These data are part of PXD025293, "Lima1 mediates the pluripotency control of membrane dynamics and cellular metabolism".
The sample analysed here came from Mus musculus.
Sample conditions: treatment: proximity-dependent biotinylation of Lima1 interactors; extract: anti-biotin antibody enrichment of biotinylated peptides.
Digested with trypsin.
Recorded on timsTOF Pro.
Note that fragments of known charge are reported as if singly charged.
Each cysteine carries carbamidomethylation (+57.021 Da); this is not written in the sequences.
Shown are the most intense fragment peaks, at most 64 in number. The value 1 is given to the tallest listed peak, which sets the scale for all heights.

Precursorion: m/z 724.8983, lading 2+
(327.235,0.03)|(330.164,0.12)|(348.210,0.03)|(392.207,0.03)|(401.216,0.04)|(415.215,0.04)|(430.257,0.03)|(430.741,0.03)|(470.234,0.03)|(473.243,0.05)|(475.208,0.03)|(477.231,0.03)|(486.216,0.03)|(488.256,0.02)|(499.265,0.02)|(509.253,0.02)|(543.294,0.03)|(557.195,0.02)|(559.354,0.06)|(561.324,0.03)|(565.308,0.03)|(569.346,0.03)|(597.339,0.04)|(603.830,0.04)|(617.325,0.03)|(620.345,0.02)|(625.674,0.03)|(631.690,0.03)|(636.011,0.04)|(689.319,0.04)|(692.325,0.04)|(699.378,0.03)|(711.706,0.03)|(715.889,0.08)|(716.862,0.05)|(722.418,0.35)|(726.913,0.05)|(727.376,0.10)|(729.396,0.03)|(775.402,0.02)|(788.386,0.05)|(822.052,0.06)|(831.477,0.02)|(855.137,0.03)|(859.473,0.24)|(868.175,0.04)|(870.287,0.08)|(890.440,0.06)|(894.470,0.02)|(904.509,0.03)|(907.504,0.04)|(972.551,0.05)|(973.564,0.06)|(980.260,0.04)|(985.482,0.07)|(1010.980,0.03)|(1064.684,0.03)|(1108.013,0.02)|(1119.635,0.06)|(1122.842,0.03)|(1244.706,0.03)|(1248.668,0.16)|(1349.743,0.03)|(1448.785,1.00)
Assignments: [(559.35, "y5+"), (722.42, "y6+"), (859.47, "y7+"), (972.55, "y8+"), (1119.64, "y9+"), (1248.67, "y10+"), (330.16, "b3+"), (477.23, "b4+"), (727.38, "b6+"), (890.44, "b7+"), (699.38, "a6+"), (715.89, "precursor-H2O++"), (1448.79, "precursor+")]
First choice: TVEFLHYVITAR
Match confidence: 0.99
Formula: C68H105N17O18
Mass error: -0.2 ppm
Share of listed intensity explained: 57%
Backbone bonds with an ion: 6 of 11
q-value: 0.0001
Organism: Mus musculus
Cleavage: one end was not made by the enzyme